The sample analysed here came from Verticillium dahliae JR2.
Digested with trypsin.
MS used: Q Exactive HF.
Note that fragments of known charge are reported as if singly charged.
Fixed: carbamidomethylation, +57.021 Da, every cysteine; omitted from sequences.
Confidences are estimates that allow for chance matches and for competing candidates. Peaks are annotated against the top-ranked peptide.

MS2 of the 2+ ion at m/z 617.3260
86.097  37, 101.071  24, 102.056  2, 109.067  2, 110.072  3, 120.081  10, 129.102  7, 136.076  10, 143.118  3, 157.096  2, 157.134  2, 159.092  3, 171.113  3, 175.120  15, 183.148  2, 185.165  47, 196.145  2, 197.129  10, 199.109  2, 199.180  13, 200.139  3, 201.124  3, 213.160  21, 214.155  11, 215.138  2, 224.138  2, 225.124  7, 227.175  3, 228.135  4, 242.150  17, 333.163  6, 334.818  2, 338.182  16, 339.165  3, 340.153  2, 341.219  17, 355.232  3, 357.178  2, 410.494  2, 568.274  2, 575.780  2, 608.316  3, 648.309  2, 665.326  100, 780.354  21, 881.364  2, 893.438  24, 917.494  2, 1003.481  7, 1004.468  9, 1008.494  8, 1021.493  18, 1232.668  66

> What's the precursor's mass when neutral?
1232.637 Da, from (m/z − 1.00728) × 2.

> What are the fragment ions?
- 175.120: y1
- 338.182: y2
- 568.274: y4
- 665.326: y5
- 333.163: y5++
- 780.354: y6
- 893.438: y7
- 1021.493: y8
- 213.160: b2
- 341.219: b3
- 1003.481: y8-H2O
- 1004.468: y8-NH3
- 185.165: a2
- 171.113: PT-CO internal
- 199.109: PT internal
- 214.155: LQ-CO internal
- 242.150: LQ internal
- 355.232: LQI internal
- 357.178: QID internal
- 86.097: L/I immonium
- 101.071: Q immonium
- 102.056: E immonium
- 136.076: Y immonium

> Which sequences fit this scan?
{"VLQIDPTEYR": 0.99}

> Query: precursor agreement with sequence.
The error is -2.2 ppm, given a calculated m/z of 617.3273.

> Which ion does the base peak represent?
The m/z 665.326 peak is y5, meaning the last 5 residues (PTEYR), charge 1+.

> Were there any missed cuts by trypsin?
Missed sites: 0.